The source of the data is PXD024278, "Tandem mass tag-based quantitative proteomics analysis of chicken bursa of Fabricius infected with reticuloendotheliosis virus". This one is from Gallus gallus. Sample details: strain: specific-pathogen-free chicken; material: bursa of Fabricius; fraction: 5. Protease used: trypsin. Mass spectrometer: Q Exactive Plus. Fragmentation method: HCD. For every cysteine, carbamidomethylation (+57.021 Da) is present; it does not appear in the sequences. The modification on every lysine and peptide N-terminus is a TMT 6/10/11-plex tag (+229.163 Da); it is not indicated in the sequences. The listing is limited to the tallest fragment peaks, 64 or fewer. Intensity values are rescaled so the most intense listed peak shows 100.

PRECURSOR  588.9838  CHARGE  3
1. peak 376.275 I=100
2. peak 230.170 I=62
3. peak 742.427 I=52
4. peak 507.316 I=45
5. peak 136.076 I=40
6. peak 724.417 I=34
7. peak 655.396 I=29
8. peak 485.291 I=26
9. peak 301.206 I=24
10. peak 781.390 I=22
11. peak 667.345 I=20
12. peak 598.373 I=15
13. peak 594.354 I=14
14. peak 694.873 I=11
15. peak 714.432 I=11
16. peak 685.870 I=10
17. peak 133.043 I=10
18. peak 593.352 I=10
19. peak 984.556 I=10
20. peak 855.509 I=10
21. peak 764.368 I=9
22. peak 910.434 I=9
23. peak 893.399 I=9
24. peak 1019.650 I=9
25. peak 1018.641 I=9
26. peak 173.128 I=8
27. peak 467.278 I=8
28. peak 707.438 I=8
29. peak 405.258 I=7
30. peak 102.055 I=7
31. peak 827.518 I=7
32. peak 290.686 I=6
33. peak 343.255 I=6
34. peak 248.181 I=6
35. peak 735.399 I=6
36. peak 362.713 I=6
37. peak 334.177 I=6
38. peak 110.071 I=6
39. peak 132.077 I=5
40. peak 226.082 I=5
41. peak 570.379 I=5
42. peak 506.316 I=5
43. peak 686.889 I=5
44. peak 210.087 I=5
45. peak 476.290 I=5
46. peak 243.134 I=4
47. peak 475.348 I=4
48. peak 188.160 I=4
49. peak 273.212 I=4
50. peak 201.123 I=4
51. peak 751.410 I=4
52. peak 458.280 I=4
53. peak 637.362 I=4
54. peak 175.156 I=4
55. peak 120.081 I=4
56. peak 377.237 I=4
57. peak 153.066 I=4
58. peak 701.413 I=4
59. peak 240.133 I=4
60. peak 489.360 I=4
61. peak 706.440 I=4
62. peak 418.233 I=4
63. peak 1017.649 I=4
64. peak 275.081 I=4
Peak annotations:
mz,ion
376.275,y1 +K
507.316,y2 +M
667.345,y3 +C
334.177,y3 2+
781.390,y4 +N
910.434,y5 +E
301.206,b1 +A
485.291,b3 +PS
598.373,b4 +L
655.396,b5 +G
742.427,b6 +S
855.509,b7 +L
984.556,b8 +E
764.368,y4-NH3
893.399,y5-NH3
467.278,b3-H2O
724.417,b6-H2O
273.212,a1
570.379,a4
714.432,a6
827.518,a7
173.128,internal-SL-CO
201.123,internal-SL
243.134,internal-LE
275.081,internal-NC
102.055,imm. E
133.043,imm. C(cam)
230.170,whole tag
Peptide call: APSLGSLENCMK
ID confidence: near certain, 99%
Mods: only the fixed ones
Calculated monoisotopic mass: 1763.9316 Da
Precursor error: -1.1 ppm
Bond coverage: 10 of 11
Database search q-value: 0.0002
Organism: Gallus gallus
Observed mass: 1763.930 Da
Order not fixed by the main ion series: P2-S3